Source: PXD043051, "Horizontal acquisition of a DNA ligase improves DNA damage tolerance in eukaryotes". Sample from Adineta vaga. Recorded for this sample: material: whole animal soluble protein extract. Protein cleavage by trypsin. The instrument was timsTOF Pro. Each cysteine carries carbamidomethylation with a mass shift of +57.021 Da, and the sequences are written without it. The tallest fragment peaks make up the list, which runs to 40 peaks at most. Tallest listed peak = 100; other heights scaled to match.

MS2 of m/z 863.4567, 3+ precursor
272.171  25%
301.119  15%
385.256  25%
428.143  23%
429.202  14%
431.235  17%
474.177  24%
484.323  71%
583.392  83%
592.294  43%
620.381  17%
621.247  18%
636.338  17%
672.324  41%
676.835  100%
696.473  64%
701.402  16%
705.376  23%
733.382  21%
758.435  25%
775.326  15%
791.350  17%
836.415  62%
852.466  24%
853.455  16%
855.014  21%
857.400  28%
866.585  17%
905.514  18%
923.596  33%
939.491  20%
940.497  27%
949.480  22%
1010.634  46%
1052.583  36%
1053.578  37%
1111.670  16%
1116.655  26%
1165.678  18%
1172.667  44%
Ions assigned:
| m/z | ion |
|---|---|
| 272.171 | y2+ +PR |
| 385.256 | y3+ +L |
| 484.323 | y4+ +V |
| 583.392 | y5+ +V |
| 696.473 | y6+ +L |
| 866.585 | y8+ +GL |
| 923.596 | y9+ +G |
| 1010.634 | y10+ +S |
| 1111.670 | y11+ +T |
| 474.177 | b5+ |
| 621.247 | b6+ +F |
| 791.350 | b8+ +GL |
Plausible peptides:
#1 ACGNAFGLLQGTSAETSGGLLVVLPR: high
Formula: C112H186N32O36S
Theoretical neutral mass: 2587.3428 Da
Mass error: +2.1 ppm
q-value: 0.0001
Precursor neutral mass: 2587.348 Da
Residues the ladder does not order: A1-A5, G7-L8, L9-E15, G19-L20, P25-R26
Likely also present: ENSDLLLSTMNVFIK (2+, m/z 862.45): b6+ 672.324, y7+ 852.466, y8+ 939.491, y9+ 1052.583